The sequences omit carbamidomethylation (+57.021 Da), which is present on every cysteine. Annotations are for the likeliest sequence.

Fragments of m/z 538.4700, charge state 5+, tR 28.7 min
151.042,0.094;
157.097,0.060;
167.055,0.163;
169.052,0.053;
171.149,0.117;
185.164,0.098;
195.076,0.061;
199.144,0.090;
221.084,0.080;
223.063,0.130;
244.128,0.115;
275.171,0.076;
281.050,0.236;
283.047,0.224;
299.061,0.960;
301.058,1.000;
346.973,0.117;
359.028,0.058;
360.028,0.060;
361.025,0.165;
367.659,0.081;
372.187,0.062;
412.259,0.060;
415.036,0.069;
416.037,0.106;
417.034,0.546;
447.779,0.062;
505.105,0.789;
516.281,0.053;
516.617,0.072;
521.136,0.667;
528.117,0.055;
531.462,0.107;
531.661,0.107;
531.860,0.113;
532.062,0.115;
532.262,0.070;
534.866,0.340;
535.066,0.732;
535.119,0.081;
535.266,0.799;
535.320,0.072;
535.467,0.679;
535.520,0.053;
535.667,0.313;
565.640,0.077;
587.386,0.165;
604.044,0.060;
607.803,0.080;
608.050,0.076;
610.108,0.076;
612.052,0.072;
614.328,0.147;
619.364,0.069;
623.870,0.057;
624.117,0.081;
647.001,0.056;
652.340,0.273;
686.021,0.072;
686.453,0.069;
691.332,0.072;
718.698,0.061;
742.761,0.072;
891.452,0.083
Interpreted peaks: {"244.128": "b3", "275.171": "y3", "372.187": "b4", "412.259": "y8(2+)", "447.779": "y9(2+)", "516.281": "y15(3+)", "516.617": "y15(3+) iso1", "534.866": "parent-H2O(5+)", "535.066": "parent-NH3(5+)", "535.266": "parent-NH3(5+) iso1", "535.467": "parent-NH3(5+) iso2", "535.667": "parent-NH3(5+) iso3", "587.386": "y6", "614.328": "y17(3+)", "652.340": "y18(3+)", "686.021": "y19(3+)", "686.453": "y7"}
Interpretation: SGVQM(ox)NTNFFHESGLEAHVALKAGK
Probability correct: 90%
Molecular formula: C117H182N34O37S; Theoretical neutral mass: 2687.3126 Da; Mass error: +0.4 ppm; Matched intensity: 34%; Backbone bonds with an ion: 11 of 24; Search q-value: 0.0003; Observed mass: 2687.314 Da; Stretches of unproven order: S1-V3, M5-N6, H11-E16, A20-K22, A23-K25

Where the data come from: Conditions of this sample: material: plasma. Protein digestion was performed with trypsin. The data were collected using HCD fragmentation.